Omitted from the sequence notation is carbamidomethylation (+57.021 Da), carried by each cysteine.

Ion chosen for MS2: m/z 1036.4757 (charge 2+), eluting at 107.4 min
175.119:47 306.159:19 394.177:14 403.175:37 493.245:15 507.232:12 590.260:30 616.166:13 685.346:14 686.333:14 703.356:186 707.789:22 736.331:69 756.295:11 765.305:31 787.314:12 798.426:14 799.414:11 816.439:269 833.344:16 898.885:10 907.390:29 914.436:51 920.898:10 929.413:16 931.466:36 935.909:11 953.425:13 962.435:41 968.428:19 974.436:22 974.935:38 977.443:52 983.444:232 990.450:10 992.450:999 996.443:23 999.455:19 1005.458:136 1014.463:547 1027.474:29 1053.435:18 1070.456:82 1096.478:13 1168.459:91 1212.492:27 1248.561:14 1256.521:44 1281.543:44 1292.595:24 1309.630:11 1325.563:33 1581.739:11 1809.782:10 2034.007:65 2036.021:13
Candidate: LTPAVNENYTDIPVSNMR, carrying a calcium ion in place of two protons (+37.947 Da) at an undetermined site - 0.40; alternatively none of these - 0.60
Neutral mass: 2070.937 Da
Labelled peaks:
m/z 816.439: y7
m/z 703.356: y6
m/z 914.436: y8-NH3
m/z 175.119: y1
m/z 1256.521: b11
m/z 403.175: y3-NH3
m/z 931.466: y8
m/z 1027.474: p-H2O^2+
m/z 1292.595: y11-NH3
m/z 306.159: y2
m/z 929.413: y16^2+
m/z 686.333: y6-NH3
m/z 685.346: y6-H2O
m/z 798.426: y7-H2O
m/z 507.232: y4
m/z 787.314: y13-NH3^2+
m/z 1309.630: y11
m/z 799.414: y7-NH3
m/z 920.898: y16-NH3^2+

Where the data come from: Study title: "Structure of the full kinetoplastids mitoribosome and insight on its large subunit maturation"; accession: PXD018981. The study's record names Leishmania tarentolae and Trypanosoma cruzi cruzi. Proteolysis was carried out with trypsin. Tandem mass spectra were obtained on Q Exactive.